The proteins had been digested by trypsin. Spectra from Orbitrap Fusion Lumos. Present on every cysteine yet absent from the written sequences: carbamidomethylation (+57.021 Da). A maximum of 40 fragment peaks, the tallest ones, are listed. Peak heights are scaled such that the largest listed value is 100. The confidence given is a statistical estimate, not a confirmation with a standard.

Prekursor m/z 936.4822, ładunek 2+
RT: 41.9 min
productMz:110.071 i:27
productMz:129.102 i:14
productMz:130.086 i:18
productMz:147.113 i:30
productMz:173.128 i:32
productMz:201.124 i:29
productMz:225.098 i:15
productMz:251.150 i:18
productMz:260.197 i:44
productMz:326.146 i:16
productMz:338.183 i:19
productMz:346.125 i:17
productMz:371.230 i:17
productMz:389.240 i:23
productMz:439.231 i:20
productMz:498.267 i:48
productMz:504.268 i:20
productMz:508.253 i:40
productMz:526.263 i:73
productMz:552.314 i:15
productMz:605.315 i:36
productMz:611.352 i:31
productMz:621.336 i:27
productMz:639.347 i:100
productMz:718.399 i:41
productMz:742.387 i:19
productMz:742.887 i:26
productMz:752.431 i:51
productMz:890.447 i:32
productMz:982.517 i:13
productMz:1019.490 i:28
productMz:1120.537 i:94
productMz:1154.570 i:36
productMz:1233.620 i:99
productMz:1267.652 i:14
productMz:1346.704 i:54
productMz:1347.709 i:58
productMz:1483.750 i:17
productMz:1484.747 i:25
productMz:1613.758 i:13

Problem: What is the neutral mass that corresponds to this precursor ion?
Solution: In daltons, 1870.950, from (m/z − 1.00728) × 2.

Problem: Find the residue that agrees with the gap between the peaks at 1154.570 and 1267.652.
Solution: The difference is 113.082, which corresponds to leucine or isoleucine (L/I), residue mass 113.084.

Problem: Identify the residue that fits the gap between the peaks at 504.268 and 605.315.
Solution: The distance between the peaks is 101.047, which fits the residue mass of threonine (T), 101.048.

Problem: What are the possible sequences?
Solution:
  SITSHLITEGDITDELK	almost certain, 99%

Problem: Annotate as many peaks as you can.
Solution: imm(H) at 110.07, y1-H2O at 129.10, y1-NH3 at 130.09, y1 at 147.11, a2 at 173.13, b2 at 201.12, internal SH at 225.10, internal HL at 251.15, y2 at 260.20, internal TSH at 326.15, internal SHL at 338.18, internal TDE at 346.13, y3-H2O at 371.23, y3 at 389.24, internal ITSH at 439.23, a5 at 498.27, y4 at 504.27, b5-H2O at 508.25, b5 at 526.26, y5 at 605.32, a6 at 611.35, b6-H2O at 621.34, b6 at 639.35, y6 at 718.40, y13++ at 742.39, y13++ 13C at 742.89, b7 at 752.43, y8 at 890.45, b9 at 982.52, y9 at 1019.49, y10 at 1120.54, b11 at 1154.57, y11 at 1233.62, b12 at 1267.65, y12 at 1346.70, y12 13C at 1347.71